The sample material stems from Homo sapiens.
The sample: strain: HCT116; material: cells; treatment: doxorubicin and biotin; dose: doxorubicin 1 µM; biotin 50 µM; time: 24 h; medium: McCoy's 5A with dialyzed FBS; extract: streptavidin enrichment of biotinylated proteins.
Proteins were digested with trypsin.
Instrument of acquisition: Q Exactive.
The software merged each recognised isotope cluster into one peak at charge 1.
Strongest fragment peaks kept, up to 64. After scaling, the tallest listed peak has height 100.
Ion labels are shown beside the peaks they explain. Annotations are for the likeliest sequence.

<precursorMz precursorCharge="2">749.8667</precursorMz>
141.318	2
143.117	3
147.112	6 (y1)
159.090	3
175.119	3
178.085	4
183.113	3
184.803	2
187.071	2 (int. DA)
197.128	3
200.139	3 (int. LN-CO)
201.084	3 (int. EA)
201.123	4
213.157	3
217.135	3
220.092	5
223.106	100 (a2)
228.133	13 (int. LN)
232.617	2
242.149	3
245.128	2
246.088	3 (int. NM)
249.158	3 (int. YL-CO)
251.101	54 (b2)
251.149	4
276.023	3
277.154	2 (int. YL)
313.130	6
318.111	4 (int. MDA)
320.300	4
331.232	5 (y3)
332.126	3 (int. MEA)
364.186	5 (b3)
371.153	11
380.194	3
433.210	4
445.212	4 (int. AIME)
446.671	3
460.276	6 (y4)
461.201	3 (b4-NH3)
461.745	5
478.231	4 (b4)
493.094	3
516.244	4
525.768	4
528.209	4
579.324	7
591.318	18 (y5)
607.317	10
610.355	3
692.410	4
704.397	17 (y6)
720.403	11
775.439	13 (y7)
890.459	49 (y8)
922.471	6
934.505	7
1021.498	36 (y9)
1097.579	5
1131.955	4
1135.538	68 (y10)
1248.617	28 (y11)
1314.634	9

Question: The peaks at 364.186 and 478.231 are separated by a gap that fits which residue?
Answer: The spacing of 114.045 matches asparagine (N), whose residue mass is 114.043.

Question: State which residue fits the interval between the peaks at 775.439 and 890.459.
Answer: Peak-to-peak difference 115.020; matches aspartate (D), residue mass 115.027.

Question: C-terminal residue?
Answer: Lysine (K).

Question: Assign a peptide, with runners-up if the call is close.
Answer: SYLNMDAIMEAIK (confidence 99%)

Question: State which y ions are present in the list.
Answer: y1, y3, y4, y5, y6, y7, y8, y9, y10 and y11.

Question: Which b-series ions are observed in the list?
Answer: b2, b3 and b4.